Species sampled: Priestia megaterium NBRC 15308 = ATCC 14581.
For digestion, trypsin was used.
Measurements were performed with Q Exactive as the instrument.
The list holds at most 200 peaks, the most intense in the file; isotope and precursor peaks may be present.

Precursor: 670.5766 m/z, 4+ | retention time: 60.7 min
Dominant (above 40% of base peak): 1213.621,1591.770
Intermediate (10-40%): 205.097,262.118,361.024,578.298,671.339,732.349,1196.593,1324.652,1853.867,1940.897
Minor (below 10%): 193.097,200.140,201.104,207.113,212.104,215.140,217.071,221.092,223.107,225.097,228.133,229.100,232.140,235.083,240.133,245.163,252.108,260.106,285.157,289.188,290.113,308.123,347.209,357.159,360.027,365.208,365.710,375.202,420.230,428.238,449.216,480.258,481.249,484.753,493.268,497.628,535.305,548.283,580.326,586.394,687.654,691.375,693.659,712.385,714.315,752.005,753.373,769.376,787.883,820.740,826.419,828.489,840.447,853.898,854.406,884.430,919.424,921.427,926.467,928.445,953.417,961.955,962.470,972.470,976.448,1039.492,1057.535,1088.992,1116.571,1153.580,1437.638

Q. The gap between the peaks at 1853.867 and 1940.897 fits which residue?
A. The residue matching the gap of 87.030 is serine (S), residue mass 87.032.

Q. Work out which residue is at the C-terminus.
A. R, that is, arginine.

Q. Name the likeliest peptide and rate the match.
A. GFGIINHSFDSYQPMQQGQVGGRR
Certainty: near certain, 99%
Other possibilities: none

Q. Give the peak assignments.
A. 200.14 -> internal IN-CO, 201.10 -> internal PM-CO, 205.10 -> b2, 225.10 -> internal HS, 228.13 -> internal IN, 229.10 -> internal PM, 252.11 -> internal NH, 260.11 -> internal MQ, 262.12 -> b3, 285.16 -> internal GQV, 347.21 -> a4, 357.16 -> internal QPM, 365.21 -> y7²⁺, 375.20 -> b4, 428.24 -> y4-NH3, 484.75 -> y9-NH3²⁺, 493.27 -> y9²⁺, 712.39 -> y7-NH3, 787.88 -> y14-NH3²⁺, 826.42 -> b8, 840.45 -> y8-NH3, 853.90 -> y15²⁺, 854.41 -> y15²⁺+i, 961.96 -> y17-H2O²⁺, 1039.49 -> y18²⁺, 1116.57 -> y10, 1196.59 -> y11-NH3, 1213.62 -> y11, 1324.65 -> y12-NH3, 1591.77 -> y14, 1853.87 -> y16, 1940.90 -> y17